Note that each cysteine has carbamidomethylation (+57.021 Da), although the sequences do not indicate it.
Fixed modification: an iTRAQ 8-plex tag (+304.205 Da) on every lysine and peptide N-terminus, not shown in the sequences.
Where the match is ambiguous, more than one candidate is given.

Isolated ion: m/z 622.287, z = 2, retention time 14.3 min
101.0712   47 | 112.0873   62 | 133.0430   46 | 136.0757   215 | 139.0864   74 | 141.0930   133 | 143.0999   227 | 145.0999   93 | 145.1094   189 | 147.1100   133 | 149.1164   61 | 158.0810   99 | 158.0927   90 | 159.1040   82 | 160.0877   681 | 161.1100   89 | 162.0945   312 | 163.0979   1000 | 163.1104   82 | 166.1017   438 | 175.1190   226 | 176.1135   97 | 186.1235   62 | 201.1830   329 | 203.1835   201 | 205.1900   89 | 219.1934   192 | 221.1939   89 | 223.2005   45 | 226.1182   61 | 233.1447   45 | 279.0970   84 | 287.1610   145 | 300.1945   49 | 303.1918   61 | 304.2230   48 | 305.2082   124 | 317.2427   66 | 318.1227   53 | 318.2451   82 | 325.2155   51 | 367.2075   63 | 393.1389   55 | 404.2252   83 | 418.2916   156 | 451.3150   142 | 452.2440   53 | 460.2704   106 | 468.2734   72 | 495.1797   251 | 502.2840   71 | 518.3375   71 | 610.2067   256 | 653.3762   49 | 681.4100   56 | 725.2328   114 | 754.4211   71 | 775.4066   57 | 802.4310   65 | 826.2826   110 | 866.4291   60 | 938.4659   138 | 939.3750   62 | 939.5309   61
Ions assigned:
610.21  y4
495.18  y3
175.12  y1
418.29  b1
725.23  y5
826.28  y6
158.09  y1-NH3
112.09  R-NH3 immonium
318.12  y2-NH3
133.04  C(cam) immonium
Interpretation: ITN[Deamidated]DCCR - 0.85
PTMs: deamidation on N3 | Calculated mass: 1242.5640 Da | Bonds covered: 5 of 6 | Source protein: AAA+ ATPase domain-containing protein (MAE_46660, B0JUP0) | Position in protein: 328-334 | Protein's organism: Microcystis aeruginosa | Neutral mass: 1242.559 Da | Residues the ladder does not order: none

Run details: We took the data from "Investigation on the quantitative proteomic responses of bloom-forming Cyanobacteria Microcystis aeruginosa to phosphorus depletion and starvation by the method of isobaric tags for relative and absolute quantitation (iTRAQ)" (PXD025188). The biological material was derived from Microcystis aeruginosa. Cells ground in liquid nitrogen, TCA/acetone precipitation, SDT lysis, FASP trypsin digestion, 8-plex iTRAQ labelling, pooled, SCX fractionation into 15 fractions, C18 nanoLC-MS/MS (60 min) on Q Exactive, positive mode, top-10 HCD. Digestion: trypsin. Measured on Q Exactive HF (HCD).